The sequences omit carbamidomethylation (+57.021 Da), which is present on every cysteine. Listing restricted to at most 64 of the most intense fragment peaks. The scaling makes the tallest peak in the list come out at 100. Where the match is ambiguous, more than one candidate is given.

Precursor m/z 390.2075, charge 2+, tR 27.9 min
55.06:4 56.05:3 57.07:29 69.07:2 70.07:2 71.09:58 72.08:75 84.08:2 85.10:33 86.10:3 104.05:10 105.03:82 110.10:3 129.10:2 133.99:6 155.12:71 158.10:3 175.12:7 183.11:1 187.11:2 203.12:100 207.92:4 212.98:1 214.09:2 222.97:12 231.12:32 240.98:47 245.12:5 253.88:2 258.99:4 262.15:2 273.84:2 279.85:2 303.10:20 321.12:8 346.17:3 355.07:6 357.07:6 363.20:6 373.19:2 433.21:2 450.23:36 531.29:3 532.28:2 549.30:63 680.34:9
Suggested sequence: VMVSTSR
Chance of being right: 99%
PTMs: none; Elemental formula: C31H58N10O11S; Monoisotopic mass: 778.4007 Da; Precursor mass error: -0.4 ppm; Share of listed intensity explained: 46%; Bond coverage: 6 of 6; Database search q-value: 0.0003; Residues the ladder does not order: none
Assignments: a2 at 203.12, imm(V) at 72.08, y5 at 549.30, y4 at 450.23, b2 at 231.12, imm(M) at 104.05, y6 at 680.34, y1 at 175.12, y3 at 363.20, y2-NH3 at 245.12, y3-NH3 at 346.17, y5-H2O at 531.29, y4-NH3 at 433.21, y2 at 262.15, internal VS at 187.11

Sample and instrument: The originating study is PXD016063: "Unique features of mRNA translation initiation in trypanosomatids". The study's record names Leishmania tarentolae and Trypanosoma cruzi strain CL Brener. The peptides come from proteins digested with trypsin. Acquisition was done on Q Exactive.